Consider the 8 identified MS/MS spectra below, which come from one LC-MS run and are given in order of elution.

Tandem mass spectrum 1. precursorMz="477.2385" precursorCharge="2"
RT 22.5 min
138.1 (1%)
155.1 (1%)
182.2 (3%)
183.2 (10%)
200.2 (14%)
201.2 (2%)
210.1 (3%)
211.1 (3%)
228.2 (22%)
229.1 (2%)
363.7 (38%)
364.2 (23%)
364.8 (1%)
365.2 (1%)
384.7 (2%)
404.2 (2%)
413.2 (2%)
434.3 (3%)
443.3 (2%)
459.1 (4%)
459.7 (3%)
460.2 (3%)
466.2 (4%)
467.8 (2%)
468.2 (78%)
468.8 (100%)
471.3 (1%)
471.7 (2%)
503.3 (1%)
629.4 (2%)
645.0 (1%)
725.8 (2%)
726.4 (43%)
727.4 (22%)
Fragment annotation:
466.2: y4
726.4: y6
363.7: y6^2
413.2: y7^2
228.2: b2
210.1: b2-H2O
200.2: a2 or y2-H2O
468.2: p-H2O^2
727.4: y6 13C
Best candidate: QVPYTM[Oxidation]AK [0.99]
Modified residues: oxidation on M6
Neutral mass: 952.462 Da

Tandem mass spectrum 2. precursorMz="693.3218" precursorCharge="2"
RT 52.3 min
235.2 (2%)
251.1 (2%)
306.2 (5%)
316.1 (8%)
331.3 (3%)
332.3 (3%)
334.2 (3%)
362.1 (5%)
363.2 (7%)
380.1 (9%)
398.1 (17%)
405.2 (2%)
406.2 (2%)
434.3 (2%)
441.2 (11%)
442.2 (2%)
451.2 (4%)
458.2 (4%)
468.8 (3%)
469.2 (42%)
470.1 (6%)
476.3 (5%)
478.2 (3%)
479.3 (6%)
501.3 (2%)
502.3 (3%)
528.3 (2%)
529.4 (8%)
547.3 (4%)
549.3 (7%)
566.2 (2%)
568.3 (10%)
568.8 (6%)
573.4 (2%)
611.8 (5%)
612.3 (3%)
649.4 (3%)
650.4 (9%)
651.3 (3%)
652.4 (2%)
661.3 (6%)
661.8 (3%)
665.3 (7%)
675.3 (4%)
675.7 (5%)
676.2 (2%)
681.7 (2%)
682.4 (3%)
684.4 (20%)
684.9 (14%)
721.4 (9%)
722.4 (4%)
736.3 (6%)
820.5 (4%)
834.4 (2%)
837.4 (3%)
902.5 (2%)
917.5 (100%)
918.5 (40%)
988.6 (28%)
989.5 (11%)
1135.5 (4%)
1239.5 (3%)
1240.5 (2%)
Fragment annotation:
549.3: y4
650.4: y5
721.4: y6
820.5: y7
917.5: y8
988.6: y9
568.3: y10^2
251.1: b2
398.1: b3
469.2: b4
566.2: b5
665.3: b6
736.3: b7
837.4: b8
1239.5: b11
380.1: b3-H2O
451.2: b4-H2O
441.2: a4
684.4: p-H2O^2
470.1: b4 13C
651.3: y5 13C
722.4: y6 13C
918.5: y8 13C
989.5: y9 13C
1240.5: b11 13C
Best candidate: YSM[Oxidation]APVATC[Carbamidomethyl]LEK [0.99]
Modified residues: oxidation on M3 and carbamidomethylation on C9
Neutral mass: 1384.629 Da

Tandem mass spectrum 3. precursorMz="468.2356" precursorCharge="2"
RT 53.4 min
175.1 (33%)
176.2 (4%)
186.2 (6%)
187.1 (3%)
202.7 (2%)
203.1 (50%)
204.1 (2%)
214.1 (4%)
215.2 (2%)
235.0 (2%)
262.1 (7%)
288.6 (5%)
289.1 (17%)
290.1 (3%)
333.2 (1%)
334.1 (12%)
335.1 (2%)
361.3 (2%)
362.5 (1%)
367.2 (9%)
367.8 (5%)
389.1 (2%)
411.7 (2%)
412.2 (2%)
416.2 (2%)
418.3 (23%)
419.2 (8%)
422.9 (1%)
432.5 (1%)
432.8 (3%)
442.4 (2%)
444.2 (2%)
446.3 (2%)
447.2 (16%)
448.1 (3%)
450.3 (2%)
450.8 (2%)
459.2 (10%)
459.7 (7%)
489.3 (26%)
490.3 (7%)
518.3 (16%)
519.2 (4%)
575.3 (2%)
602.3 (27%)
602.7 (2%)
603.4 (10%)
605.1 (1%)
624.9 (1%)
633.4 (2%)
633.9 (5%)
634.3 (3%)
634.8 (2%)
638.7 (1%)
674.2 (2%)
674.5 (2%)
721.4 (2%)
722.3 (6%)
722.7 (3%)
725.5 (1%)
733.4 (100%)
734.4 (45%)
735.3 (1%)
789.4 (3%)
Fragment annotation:
262.1: y2
361.3: y3
418.3: y4
489.3: y5
602.3: y6
733.4: y7
367.2: y7^2
432.8: y8^2
203.1: b2
334.1: b3
447.2: b4
518.3: b5
575.3: b6
789.4: b8
175.1: a2
459.2: p-H2O^2
448.1: b4 13C
519.2: b5 13C
734.4: y7 13C
Best candidate: AMMLAGVDK [0.99]
Modified residues: none
Neutral mass: 934.457 Da

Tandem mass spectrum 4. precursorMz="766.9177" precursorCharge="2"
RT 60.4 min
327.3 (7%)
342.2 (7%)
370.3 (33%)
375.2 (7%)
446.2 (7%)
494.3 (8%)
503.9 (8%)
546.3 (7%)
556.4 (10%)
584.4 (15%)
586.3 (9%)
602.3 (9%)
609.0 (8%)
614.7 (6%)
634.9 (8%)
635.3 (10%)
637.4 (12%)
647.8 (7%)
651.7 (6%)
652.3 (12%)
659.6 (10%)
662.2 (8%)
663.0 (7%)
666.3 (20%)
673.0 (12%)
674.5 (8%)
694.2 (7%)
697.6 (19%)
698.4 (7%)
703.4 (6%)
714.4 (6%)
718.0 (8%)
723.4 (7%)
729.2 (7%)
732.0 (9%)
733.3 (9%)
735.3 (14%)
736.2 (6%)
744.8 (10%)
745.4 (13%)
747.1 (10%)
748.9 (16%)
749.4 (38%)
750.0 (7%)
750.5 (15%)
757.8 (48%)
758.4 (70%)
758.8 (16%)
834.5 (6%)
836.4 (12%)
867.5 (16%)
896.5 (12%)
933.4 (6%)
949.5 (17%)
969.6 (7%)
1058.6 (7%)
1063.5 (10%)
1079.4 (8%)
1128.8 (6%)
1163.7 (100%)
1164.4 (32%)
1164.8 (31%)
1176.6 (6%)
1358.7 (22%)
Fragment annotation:
446.2: y4
666.3: y6
896.5: y8
1163.7: y11
370.3: b3
637.4: b6
867.5: b8
1358.7: b13
342.2: a3
758.4: p-H2O^2
Best candidate: VNRPAVMVYGGTIR [0.90]
Modified residues: none
Neutral mass: 1531.821 Da

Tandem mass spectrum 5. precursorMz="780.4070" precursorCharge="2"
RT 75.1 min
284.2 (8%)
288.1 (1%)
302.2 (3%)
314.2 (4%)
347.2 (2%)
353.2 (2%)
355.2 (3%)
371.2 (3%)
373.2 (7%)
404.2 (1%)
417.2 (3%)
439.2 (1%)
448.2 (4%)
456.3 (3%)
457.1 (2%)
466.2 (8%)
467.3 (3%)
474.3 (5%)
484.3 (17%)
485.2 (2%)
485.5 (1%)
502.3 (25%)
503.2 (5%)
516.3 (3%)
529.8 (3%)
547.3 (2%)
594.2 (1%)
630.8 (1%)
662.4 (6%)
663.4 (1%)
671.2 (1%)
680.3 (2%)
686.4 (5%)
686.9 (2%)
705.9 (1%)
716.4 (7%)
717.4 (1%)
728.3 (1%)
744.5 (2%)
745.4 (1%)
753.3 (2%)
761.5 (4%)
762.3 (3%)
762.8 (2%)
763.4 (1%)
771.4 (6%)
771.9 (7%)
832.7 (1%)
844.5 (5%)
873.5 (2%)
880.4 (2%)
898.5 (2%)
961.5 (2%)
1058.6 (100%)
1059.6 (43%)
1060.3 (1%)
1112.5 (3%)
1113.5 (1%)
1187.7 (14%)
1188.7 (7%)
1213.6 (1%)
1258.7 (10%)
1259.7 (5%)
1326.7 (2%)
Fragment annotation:
448.2: y4
547.3: y5
662.4: y6
761.5: y7
961.5: y9
1058.6: y10
529.8: y10^2
1187.7: y11
1258.7: y12
686.4: y13^2
302.2: b3
373.2: b4
502.3: b5
898.5: b9
1112.5: b11
1213.6: b12
1326.7: b13
284.2: b3-H2O
355.2: b4-H2O
484.3: b5-H2O
880.4: b9-H2O
474.3: a5
485.2: b5-H2O 13C
503.2: b5 13C
663.4: y6 13C
1059.6: y10 13C
1113.5: b11 13C
1188.7: y11 13C
1259.7: y12 13C
Best candidate: STIAEPEAVDVTLSK [0.99]
Modified residues: none
Neutral mass: 1558.799 Da

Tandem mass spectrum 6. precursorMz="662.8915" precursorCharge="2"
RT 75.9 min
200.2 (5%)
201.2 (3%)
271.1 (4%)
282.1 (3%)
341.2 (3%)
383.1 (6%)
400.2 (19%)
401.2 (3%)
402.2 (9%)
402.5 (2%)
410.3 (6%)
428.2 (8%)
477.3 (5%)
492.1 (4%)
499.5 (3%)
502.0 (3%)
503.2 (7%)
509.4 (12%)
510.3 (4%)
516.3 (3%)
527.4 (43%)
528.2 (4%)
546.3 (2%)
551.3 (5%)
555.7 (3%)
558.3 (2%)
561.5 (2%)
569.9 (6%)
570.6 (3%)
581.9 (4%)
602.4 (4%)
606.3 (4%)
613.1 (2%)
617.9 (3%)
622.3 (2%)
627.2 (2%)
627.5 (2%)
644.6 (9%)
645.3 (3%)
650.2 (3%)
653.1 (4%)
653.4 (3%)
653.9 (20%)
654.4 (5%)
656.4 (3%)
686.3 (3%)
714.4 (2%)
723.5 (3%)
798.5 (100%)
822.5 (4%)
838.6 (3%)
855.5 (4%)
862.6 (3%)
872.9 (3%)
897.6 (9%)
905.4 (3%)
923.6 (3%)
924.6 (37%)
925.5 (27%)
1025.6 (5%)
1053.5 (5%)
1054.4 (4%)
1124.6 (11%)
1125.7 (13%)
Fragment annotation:
402.2: y4
503.2: y5
602.4: y6
798.5: y8
897.6: y9
1025.6: y10
569.9: y11^2
428.2: b4
527.4: b5
723.5: b7
822.5: b8
923.6: b9
410.3: b4-H2O
509.4: b5-H2O
606.3: b6-H2O
400.2: a4 or y8^2
653.9: p-H2O^2
528.2: b5 13C
Best candidate: VSIQVPVVTPASK [0.99]
Modified residues: none
Neutral mass: 1323.768 Da

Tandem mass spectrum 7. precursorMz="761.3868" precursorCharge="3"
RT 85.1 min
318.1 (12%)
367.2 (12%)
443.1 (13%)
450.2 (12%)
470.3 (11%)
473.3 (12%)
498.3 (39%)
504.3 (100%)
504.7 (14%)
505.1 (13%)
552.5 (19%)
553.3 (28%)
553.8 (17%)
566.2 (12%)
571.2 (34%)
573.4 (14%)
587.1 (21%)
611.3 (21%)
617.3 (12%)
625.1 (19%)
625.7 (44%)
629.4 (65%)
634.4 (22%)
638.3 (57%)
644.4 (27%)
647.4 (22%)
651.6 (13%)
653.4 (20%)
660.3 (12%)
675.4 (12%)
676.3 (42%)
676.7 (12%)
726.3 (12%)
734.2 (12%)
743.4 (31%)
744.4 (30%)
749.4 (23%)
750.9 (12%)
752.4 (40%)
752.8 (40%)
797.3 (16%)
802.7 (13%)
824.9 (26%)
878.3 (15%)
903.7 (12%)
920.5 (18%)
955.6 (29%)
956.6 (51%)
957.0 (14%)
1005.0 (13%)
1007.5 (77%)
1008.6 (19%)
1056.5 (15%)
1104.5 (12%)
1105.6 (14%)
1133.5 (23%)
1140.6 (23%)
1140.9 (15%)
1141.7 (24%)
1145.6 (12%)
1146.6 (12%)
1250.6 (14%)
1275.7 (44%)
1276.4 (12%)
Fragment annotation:
634.4: y5
797.3: y6
1007.5: y8
504.3: y8^2
676.3: y18^3
903.7: b9
1146.6: b12
1275.7: b13
638.3: b13^2
743.4: b15^2
824.9: b16^2
617.3: y5-NH3
629.4: b13-H2O^2
644.4: b7-H2O or y17^3
1005.0: b19^2 or y18-H2O^2
1008.6: y8 13C
Best candidate: ALAPAHTLQGEGEPLYC[Carbamidomethyl]LSVR [0.90]
Modified residues: carbamidomethylation on C17
Neutral mass: 2281.139 Da

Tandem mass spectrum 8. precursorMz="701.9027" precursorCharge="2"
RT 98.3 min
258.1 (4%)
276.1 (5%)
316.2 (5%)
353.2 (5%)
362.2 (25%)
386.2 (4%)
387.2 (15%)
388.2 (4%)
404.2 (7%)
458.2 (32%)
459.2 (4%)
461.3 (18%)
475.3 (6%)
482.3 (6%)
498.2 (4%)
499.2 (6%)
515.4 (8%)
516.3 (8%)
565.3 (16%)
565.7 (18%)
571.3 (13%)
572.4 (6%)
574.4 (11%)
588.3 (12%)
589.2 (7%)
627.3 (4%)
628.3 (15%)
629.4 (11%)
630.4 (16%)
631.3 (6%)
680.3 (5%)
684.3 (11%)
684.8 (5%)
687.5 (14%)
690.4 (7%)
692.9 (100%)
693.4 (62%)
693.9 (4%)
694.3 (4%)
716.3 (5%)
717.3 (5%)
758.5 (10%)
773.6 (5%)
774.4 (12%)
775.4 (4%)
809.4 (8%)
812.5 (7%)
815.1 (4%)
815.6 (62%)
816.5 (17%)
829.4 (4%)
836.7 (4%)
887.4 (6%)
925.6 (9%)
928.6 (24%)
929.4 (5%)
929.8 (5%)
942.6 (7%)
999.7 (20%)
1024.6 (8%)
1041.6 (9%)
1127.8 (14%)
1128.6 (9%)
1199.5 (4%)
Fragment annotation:
362.2: y3
461.3: y4
574.4: y5
687.5: y6
758.5: y7
815.6: y8
928.6: y9
999.7: y10
1127.8: y12
276.1: b2
404.2: b4
475.3: b5
588.3: b6
716.3: b8
829.4: b9
942.6: b10
1041.6: b11
316.2: b3-NH3
386.2: b4-H2O
387.2: b4-NH3
458.2: b5-NH3
571.3: b6-NH3
627.3: b7-H2O
628.3: b7-NH3
812.5: b9-NH3
1024.6: b11-NH3
692.9: p-H2O^2
388.2: b4-NH3 13C
459.2: b5-NH3 13C
572.4: b6-NH3 13C
816.5: y8 13C
929.4: y9 13C
Best candidate: QFGAALGALIVSQK [0.99]
Modified residues: none
Neutral mass: 1401.791 Da

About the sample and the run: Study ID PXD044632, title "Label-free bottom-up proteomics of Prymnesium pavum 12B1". The biological source of the sample is Prymnesium parvum. Experimental condition: strain: 12B1; material: lyophilized cell pellet; extract: tryptic peptides (urea/SDS lysate). The peptides result from digestion with trypsin. Acquisition details: instrument Orbitrap Fusion, fragmentation CID. Fragment masses are of low resolution, good to about 0.5 m/z.